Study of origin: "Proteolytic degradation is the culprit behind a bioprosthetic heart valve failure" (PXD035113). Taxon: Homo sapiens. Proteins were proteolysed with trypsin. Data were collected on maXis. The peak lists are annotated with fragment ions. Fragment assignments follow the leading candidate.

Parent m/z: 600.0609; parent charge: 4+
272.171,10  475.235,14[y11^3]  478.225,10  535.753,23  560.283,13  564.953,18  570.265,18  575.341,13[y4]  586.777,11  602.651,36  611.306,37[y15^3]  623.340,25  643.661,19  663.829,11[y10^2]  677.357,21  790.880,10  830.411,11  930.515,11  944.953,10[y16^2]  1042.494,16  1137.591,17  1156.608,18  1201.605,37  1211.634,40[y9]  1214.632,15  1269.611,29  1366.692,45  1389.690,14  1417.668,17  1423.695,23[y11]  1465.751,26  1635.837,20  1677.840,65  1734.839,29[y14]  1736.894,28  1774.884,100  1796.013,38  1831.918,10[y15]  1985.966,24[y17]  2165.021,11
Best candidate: QLGLPGPPDVPDH(cam)AAYHPFRR (confidence 0.15); QLGLPGPPDVPDHAAYH(cam)PFRR (confidence 0.15); (cam)-QLGLPGPPDVPDHAAYHPFRR (confidence 0.05)
The site of the modification is ambiguous.
Observed mass: 2396.214 Da